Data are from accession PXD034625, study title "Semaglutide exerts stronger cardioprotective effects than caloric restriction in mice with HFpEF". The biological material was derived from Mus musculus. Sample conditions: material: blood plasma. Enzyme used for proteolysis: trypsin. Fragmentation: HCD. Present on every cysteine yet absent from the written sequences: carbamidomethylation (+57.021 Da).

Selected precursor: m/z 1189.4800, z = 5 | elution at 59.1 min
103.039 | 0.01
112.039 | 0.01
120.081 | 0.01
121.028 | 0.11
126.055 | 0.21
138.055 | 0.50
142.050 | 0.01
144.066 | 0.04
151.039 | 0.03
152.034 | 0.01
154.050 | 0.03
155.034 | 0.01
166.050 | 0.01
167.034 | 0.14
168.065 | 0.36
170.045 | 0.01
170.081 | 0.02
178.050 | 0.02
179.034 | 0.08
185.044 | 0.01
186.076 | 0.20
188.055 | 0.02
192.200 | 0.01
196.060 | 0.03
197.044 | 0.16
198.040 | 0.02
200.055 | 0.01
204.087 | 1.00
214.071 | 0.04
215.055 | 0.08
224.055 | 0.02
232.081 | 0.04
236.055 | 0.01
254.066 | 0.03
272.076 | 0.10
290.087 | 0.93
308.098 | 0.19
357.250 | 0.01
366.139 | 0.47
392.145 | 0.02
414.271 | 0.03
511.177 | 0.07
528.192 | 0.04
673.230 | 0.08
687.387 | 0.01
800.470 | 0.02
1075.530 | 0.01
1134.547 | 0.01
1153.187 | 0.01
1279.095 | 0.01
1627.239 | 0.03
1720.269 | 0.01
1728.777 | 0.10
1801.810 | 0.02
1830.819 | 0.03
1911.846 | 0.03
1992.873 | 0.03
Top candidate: FDEFFSQGCAPGYEKN[Glycan:HexNAc4Hex5Fuc1NeuGc3]STLCDLCIGPLK
Est. probability: 90%
Modifications: an N-glycan of composition HexNAc4Hex5Fuc1NeuGc3 on N16; Theoretical neutral mass: 5942.3671 Da; Error: -0.6 ppm; Explained intensity: 71%; Bonds covered: 6 of 27; Observed mass: 5942.364 Da
Annotation: 357.250 is y3, 414.271 is y4, 687.387 is y6, 800.470 is y7, 1075.530 is y9, 392.145 is b3, 138.055 is ox HexNAc fragment, 144.066 is ox HexNAc fragment, 168.065 is ox HexNAc-2H2O, 186.076 is ox HexNAc-H2O, 204.087 is ox HexNAc, 290.087 is ox NeuGc-H2O, 308.098 is ox NeuGc, 366.139 is ox HexHexNAc, 528.192 is ox Hex2HexNAc, 1627.239 is Y0²⁺, 1728.777 is Y1²⁺, 1801.810 is Y1+Fuc²⁺, 120.081 is imm. F